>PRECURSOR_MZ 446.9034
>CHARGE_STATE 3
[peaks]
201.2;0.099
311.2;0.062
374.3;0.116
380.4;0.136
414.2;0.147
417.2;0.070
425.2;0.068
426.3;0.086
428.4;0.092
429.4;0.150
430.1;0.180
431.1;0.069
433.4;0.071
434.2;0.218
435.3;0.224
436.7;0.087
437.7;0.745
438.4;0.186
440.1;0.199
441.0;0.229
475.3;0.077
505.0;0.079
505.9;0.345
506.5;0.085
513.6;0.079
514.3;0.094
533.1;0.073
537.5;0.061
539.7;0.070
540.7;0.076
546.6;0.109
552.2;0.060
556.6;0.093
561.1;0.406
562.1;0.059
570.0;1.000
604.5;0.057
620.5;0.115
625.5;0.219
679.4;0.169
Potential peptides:
1. VTQLPGMHGATAR	0.90
Monoisotopic mass: 1337.6874 Da
Backbone bonds with an ion: 4 of 12
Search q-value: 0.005
Stretches of unproven order: L4-H8, G9-R13
Matched peaks: b2+ 201.2, b3-H2O+ 311.2, y11+++ 380.4, y12+++ or a4+ 414.2, b4-NH3+ 425.2, y5+ 475.3, y10++ 505.9, y11++ 570.0, y12++ 620.5

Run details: The study's record names Bathymodiolus thermophilus and Bathymodiolus azoricus. Conditions of this sample: material: gill tissue. Cleaved with trypsin. Low-resolution MS/MS; allow 0.5 m/z on fragment masses.